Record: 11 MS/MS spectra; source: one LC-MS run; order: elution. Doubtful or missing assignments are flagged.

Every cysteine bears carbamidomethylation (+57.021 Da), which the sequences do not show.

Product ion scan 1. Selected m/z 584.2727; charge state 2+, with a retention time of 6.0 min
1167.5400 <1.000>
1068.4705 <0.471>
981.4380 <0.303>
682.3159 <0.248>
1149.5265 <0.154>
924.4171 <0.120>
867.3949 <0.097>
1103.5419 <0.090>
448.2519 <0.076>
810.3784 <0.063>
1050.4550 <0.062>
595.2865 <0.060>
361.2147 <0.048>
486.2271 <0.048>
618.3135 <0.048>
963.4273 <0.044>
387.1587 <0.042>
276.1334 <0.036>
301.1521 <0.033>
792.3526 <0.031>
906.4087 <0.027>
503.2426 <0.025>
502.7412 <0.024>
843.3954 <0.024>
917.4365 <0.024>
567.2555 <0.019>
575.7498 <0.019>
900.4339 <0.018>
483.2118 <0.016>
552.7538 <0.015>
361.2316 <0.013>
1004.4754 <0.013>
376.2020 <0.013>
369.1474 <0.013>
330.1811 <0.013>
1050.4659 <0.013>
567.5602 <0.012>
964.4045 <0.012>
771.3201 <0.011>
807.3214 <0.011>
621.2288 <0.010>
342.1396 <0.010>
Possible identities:
1) VSGGGQSM(ox)SSVR: 99%
Explained intensity: 80% | Backbone bonds with an ion: 9 of 11 | Species: Akkermansia muciniphila
Interpreted peaks: 361.2147 (y3) | 448.2519 (y4) | 595.2865 (y5) | 682.3159 (y6) | 810.3784 (y7) | 867.3949 (y8) | 924.4171 (y9) | 981.4380 (y10) | 1068.4705 (y11) | 301.1521 (b4) | 486.2271 (b6) | 807.3214 (b9) | 792.3526 (y7-H2O) | 906.4087 (y9-H2O) | 917.4365 (y10-CH4SO) | 963.4273 (y10-H2O) | 964.4045 (y10-NH3) | 1004.4754 (y11-CH4SO) | 1050.4659 (y11-H2O) | 1167.5400 (prec)

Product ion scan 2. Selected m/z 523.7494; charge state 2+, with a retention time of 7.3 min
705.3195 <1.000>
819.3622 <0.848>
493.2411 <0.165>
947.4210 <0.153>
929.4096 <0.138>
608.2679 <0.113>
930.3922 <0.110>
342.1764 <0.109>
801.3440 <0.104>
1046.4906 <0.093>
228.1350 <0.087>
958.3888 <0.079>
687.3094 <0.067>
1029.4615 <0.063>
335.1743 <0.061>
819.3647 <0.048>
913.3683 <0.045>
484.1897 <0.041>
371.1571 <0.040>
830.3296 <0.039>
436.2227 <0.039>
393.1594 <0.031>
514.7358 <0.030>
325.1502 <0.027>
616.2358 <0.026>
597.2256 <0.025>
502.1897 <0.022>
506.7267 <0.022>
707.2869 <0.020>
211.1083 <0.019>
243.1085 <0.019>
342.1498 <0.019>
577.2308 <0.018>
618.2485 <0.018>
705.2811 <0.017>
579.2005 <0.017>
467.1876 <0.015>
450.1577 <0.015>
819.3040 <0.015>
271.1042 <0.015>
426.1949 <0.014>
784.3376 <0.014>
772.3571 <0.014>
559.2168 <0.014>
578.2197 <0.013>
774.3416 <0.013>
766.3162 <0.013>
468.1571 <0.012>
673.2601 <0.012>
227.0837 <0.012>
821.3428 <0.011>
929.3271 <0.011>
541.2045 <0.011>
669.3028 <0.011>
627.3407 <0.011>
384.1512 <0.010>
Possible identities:
1) VQNPDGTMGK: 99%
Explained intensity: 61% | Backbone bonds with an ion: 7 of 9 | Species: Akkermansia muciniphila
Interpreted peaks: 335.1743 (y3) | 436.2227 (y4) | 493.2411 (y5) | 608.2679 (y6) | 705.3195 (y7) | 819.3647 (y8) | 947.4210 (y9) | 228.1350 (b2) | 342.1764 (b3) | 687.3094 (y7-H2O) | 801.3440 (y8-H2O) | 929.4096 (y9-H2O) | 930.3922 (y9-NH3) | 211.1083 (b2-NH3) | 325.1502 (b3-NH3) | 514.7358 (prec-H2O++) | 1046.4906 (prec) | 243.1085 (internal QN) | 371.1571 (internal PDGT) | 384.1512 (internal NPDG) | 559.2168 (internal PDGTMG)

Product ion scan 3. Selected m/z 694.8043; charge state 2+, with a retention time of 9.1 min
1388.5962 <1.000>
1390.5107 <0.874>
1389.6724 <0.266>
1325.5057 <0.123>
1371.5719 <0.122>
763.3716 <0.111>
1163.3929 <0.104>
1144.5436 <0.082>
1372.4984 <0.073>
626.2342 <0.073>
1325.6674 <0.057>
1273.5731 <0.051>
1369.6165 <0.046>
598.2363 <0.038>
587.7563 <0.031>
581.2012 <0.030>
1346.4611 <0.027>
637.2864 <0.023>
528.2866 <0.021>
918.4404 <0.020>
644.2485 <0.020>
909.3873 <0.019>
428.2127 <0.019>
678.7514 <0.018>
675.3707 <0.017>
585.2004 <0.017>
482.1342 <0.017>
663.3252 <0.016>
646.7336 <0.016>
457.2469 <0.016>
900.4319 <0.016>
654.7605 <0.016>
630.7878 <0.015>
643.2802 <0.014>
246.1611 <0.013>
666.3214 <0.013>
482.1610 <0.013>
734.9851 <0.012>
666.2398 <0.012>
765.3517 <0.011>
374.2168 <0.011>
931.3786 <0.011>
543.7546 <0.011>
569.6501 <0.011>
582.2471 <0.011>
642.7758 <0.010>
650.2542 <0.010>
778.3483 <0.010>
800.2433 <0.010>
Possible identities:
1) DVCNHPAFEGSR: 90%
Explained intensity: 38% | Backbone bonds with an ion: 5 of 11 | Species: Akkermansia muciniphila
Interpreted peaks: 666.3214 (y6) | 763.3716 (y7) | 900.4319 (y8) | 587.7563 (y10++) | 1273.5731 (y11) | 637.2864 (y11++) | 626.2342 (b5) | 598.2363 (a5) | 1388.5962 (prec)

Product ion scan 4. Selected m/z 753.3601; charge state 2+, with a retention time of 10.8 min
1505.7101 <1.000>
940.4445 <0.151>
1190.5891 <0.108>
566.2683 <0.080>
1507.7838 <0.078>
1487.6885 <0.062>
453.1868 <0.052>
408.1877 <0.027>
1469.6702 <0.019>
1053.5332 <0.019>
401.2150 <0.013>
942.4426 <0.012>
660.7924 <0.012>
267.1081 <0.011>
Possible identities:
1) WEHLPANEQPER: 90%
Explained intensity: 87% | Backbone bonds with an ion: 4 of 11 | Species: Akkermansia muciniphila
Interpreted peaks: 401.2150 (y3) | 940.4445 (y8) | 1053.5332 (y9) | 1190.5891 (y10) | 453.1868 (b3) | 566.2683 (b4) | 1505.7101 (prec)

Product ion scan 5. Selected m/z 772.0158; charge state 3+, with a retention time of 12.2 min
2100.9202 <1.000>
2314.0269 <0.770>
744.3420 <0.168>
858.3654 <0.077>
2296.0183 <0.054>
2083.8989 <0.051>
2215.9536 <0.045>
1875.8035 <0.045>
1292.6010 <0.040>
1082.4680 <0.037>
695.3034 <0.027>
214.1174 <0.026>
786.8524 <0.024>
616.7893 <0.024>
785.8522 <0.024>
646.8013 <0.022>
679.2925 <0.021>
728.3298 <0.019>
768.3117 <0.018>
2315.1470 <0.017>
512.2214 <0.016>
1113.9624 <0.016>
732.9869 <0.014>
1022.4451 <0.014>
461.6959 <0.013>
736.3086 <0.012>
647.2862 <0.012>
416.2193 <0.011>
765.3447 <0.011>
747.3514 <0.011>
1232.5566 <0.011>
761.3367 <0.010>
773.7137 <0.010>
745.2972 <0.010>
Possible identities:
1) VNPQCSTGHTPIYDPCAPGSR: 90%
Explained intensity: 85% | Backbone bonds with an ion: 8 of 20 | Species: Akkermansia muciniphila
Interpreted peaks: 416.2193 (y4) | 647.2862 (y6) | 744.3420 (y7) | 1022.4451 (y9) | 1232.5566 (y11) | 616.7893 (y11++) | 1875.8035 (y17) | 2100.9202 (y19) | 214.1174 (b2) | 1082.4680 (b10) | 1292.6010 (b12) | 646.8013 (b12++) | 728.3298 (b13++) | 785.8522 (b14++) | 2083.8989 (y19-NH3) | 2314.0269 (prec)

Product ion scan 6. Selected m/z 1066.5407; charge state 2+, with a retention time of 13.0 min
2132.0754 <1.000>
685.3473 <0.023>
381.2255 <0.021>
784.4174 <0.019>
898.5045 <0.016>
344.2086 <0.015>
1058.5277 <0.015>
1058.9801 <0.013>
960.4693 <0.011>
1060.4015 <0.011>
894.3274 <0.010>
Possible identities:
1) VLNDDKVLPEEGFGTHPHK: 60%
Interpreted peaks: 381.2255 (y3) | 960.4693 (y17++) | 685.3473 (b6) | 784.4174 (b7) | 2132.0754 (prec)

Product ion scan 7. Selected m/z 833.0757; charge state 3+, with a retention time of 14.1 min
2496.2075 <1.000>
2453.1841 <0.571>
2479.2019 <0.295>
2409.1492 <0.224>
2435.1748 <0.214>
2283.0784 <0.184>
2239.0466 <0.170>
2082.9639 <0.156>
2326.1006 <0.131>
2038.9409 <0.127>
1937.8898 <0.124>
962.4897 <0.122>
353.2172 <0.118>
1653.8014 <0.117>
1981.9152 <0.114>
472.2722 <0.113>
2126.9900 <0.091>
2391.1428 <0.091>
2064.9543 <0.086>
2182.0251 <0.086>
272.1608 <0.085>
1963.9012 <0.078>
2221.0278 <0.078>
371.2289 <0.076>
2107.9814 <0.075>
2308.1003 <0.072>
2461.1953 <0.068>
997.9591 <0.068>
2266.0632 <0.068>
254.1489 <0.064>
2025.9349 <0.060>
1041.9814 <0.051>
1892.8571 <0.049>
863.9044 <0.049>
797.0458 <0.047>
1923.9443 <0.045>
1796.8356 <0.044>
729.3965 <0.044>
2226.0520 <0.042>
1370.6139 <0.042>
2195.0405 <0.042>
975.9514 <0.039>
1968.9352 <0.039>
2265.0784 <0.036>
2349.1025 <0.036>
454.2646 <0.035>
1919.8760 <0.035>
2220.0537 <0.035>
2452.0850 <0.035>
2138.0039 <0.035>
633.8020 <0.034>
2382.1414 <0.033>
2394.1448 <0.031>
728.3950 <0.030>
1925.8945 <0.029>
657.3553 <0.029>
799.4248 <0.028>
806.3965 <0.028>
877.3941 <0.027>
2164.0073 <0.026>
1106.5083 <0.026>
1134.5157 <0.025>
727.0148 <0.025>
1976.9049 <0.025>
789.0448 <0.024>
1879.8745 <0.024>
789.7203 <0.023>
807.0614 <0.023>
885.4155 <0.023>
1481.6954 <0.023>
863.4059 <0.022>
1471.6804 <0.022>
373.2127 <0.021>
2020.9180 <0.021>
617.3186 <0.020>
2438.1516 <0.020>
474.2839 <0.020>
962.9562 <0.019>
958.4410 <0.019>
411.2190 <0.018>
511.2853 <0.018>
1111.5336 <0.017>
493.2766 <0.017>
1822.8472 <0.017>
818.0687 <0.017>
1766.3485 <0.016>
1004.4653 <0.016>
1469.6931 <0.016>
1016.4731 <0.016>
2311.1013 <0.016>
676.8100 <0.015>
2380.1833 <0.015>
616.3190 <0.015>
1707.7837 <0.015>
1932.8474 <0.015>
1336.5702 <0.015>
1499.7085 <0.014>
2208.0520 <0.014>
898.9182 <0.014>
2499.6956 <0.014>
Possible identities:
1) AVTVTGQAAHTVDPSTPPAGEAYTR: 90%
Explained intensity: 18% | Backbone bonds with an ion: 8 of 24 | Species: Akkermansia muciniphila
Interpreted peaks: 885.4155 (y17++) | 1968.9352 (y19) | 2025.9349 (y20) | 2126.9900 (y21) | 2226.0520 (y22) | 272.1608 (b3) | 371.2289 (b4) | 472.2722 (b5) | 657.3553 (b7) | 728.3950 (b8) | 799.4248 (b9) | 1111.5336 (b23++) | 1822.8472 (y18-H2O) | 975.9514 (y19-H2O++) | 1004.4653 (y20-H2O++) | 2208.0520 (y22-H2O) | 2409.1492 (y24-NH3) | 254.1489 (b3-H2O) | 353.2172 (b4-H2O) | 454.2646 (b5-H2O) | 511.2853 (b6-H2O) | 617.3186 (b13-H2O++)

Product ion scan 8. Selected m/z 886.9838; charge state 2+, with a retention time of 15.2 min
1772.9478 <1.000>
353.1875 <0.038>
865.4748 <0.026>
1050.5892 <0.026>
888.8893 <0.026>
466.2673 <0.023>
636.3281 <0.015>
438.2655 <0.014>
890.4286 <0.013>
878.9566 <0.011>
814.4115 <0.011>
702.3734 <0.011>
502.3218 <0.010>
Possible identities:
1) (pyro)-QQLIQEGKPEHLLEK: 90%
Explained intensity: 94% | Backbone bonds with an ion: 5 of 14 | Species: Akkermansia muciniphila
Interpreted peaks: 502.3218 (y4) | 865.4748 (y7) | 1050.5892 (y9) | 353.1875 (b3) | 466.2673 (b4) | 636.3281 (b11++) | 702.3734 (y12-NH3++) | 1772.9478 (prec)

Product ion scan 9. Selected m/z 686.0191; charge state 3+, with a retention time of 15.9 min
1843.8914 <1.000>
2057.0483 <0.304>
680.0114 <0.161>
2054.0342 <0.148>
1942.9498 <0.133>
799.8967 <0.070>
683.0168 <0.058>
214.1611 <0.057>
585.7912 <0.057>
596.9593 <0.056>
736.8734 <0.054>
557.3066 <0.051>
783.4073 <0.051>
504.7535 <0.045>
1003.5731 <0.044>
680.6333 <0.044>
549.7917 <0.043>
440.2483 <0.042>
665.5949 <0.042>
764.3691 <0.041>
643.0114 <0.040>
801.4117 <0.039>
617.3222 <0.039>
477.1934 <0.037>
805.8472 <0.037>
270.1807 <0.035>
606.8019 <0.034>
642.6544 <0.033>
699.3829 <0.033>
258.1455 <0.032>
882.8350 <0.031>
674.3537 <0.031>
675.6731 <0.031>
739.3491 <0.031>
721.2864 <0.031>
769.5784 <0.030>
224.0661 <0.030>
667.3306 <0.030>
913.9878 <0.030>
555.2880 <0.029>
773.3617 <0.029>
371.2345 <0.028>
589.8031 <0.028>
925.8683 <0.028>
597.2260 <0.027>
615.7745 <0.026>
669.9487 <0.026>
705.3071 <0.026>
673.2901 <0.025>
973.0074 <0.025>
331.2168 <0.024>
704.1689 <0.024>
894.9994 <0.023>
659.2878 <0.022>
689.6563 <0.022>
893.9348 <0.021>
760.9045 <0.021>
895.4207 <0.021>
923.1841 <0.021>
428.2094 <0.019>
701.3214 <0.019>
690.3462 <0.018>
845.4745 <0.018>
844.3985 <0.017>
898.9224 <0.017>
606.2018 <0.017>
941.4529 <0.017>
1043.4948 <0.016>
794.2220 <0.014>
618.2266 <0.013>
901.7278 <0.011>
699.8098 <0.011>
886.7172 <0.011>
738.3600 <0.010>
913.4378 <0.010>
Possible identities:
1) LVGTSGQVHAFDVQEEAIR: 90%
Explained intensity: 41% | Backbone bonds with an ion: 6 of 18 | Species: Akkermansia muciniphila
Interpreted peaks: 617.3222 (y5) | 799.8967 (y14++) | 893.9348 (y16++) | 1843.8914 (y17) | 1942.9498 (y18) | 270.1807 (b3) | 606.8019 (b12++) | 913.4378 (y17-H2O++) | 440.2483 (b5-H2O) | 680.0114 (prec-H2O+++) | 258.1455 (internal VGT)

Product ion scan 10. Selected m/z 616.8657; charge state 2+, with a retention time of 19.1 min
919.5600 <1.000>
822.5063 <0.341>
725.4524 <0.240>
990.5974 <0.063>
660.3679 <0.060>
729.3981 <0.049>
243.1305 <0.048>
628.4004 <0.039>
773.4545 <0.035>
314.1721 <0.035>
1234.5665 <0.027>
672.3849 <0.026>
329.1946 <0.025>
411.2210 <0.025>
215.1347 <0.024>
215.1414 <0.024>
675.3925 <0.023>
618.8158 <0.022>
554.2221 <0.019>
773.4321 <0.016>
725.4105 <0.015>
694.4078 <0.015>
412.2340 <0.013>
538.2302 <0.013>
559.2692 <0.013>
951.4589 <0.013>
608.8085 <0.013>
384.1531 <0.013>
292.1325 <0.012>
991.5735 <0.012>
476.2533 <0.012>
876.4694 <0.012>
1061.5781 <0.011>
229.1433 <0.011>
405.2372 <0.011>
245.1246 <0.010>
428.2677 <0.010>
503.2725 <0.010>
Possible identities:
1) ELAPPPPLSAIK: 90%
Explained intensity: 77% | Backbone bonds with an ion: 5 of 11 | Species: Akkermansia muciniphila
Interpreted peaks: 628.4004 (y6) | 725.4524 (y7) | 822.5063 (y8) | 919.5600 (y9) | 990.5974 (y10) | 243.1305 (b2) | 314.1721 (b3) | 411.2210 (b4) | 215.1414 (a2)
Apparently also in the isolation window: LDQFGPFVPGR, 2+, precursor 616.82. Ions: 329.1946 (y3) | 672.3849 (y6) | 729.3981 (y7) | 876.4694 (y8)

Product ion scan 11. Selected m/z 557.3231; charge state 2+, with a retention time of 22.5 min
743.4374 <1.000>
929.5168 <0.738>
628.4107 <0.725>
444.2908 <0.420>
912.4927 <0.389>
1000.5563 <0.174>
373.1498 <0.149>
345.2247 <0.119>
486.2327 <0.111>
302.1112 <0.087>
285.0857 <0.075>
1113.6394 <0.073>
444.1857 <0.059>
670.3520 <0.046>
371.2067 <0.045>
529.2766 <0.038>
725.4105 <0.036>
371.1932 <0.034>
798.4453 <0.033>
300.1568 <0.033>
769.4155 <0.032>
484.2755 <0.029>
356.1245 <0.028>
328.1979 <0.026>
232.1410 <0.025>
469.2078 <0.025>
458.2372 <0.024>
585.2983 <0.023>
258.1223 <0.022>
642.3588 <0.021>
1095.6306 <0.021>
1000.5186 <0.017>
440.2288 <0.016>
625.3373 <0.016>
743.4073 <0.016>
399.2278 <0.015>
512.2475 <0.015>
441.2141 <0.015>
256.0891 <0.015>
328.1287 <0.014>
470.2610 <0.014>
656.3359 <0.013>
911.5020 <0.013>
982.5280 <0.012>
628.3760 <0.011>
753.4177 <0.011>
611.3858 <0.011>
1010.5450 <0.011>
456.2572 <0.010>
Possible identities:
1) LAWDAIVLGR: 99%
Explained intensity: 89% | Backbone bonds with an ion: 7 of 9 | Species: Akkermansia muciniphila
Interpreted peaks: 232.1410 (y2) | 345.2247 (y3) | 444.2908 (y4) | 628.4107 (y6) | 743.4374 (y7) | 929.5168 (y8) | 1000.5563 (y9) | 371.2067 (b3) | 486.2327 (b4) | 670.3520 (b6) | 769.4155 (b7) | 328.1979 (y3-NH3) | 611.3858 (y6-NH3) | 911.5020 (y8-H2O) | 912.4927 (y8-NH3) | 456.2572 (y8-H2O++) | 458.2372 (a4) | 642.3588 (a6) | 1113.6394 (prec) | 258.1223 (internal AW) | 300.1568 (internal DAI) | 302.1112 (internal WD) | 373.1498 (internal AWD) | 444.1857 (internal AWDA)

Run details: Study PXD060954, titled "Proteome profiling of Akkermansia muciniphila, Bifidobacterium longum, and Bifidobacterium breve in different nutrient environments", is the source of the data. Sample from Akkermansia muciniphila ATCC BAA-835. Conditions of this sample: strain: ATCC BAA-835; treatment: monoculture; medium: BHI base medium; material: cell pellet; time: 24 h. Protein digestion was performed with trypsin. Data were collected on timsTOF Pro.